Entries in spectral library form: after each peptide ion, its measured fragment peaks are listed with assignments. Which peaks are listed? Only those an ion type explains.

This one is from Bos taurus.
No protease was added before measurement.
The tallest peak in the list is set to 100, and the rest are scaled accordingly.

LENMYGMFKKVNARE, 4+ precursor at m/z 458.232
102.055 : 3 [imm. E]
104.053 : 4 [imm. M]
120.080 : 2 [imm. F]
136.075 : 11 [imm. Y]
215.138 : 15 [a2]
218.095 : 6 [int(NM-CO)]
225.122 : 1 [b2-H2O]
226.082 : 3 [int(EN-H2O)]
243.133 : 7 [b2]
244.092 : 3 [int(EN)]
246.090 : 3 [int(NM)]
276.169 : 3 [int(FK)]
352.131 : 2 [int(MYG)]
357.175 : 5 [b3]
375.197 : 1 [y3]
409.152 : 1 [int(NMY)]
489.240 : 7 [y4]
588.308 : 11 [y5]
716.403 : 16 [y6]
844.496 : 11 [y7]
991.562 : 20 [y8]
1122.603 : 8 [y9]
1179.618 : 91 [y10]
1325.667 : 3 [y11-NH3]
1342.689 : 100 [y11]
1473.729 : 40 [y12]
1570.744 : 8 [y13-NH3]
1587.759 : 5 [y13]
1698.795 : 17 [y14-H2O]
Confidence in the match: 0.99

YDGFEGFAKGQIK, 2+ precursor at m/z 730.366
120.080 : 2 [imm. F]
129.102 : 10 [y1-H2O]
136.075 : 4 [imm. Y]
147.112 : 3 [y1]
251.102 : 2 [a2]
279.097 : 3 [b2]
336.118 : 5 [b3]
445.276 : 3 [y4]
489.273 : 1 [y9 2+]
562.807 : 2 [y10 2+]
573.371 : 1 [y5]
644.409 : 5 [y6]
791.476 : 2 [y7]
848.497 : 13 [y8]
959.523 : 2 [y9-H2O]
977.538 : 11 [y9]
1181.620 : 25 [y11]
1200.525 : 4 [b11]
1296.658 : 11 [y12]
1459.719 : 100 [prec]
Confidence in the match: 0.99

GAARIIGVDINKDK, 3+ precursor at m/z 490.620
101.071 : 3 [a2]
129.066 : 3 [b2]
129.102 : 40 [y1-H2O]
147.112 : 2 [y1]
157.097 : 1 [int(GV)]
171.113 : 1 [int(IG)]
235.147 : 2 [b5 2+]
243.145 : 2 [int(NK)]
262.139 : 2 [y2]
272.124 : 2 [int(GVD)]
320.199 : 2 [b7 2+]
356.204 : 2 [b4]
372.222 : 1 [y3-H2O]
390.233 : 2 [y3]
427.247 : 2 [b9 2+]
441.292 : 4 [a5]
469.286 : 8 [b5]
504.276 : 15 [y4]
554.375 : 11 [a6]
582.372 : 8 [b6]
617.359 : 18 [y5]
639.392 : 36 [b7]
710.466 : 10 [a8]
732.387 : 45 [y6]
738.464 : 9 [b8]
831.456 : 6 [y7]
853.488 : 22 [b9]
871.456 : 1 [y8-NH3]
888.477 : 19 [y8]
966.574 : 2 [b10]
1323.741 : 16 [b13]
1341.779 : 26 [y12]
1469.839 : 100 [prec]
Confidence in the match: 0.99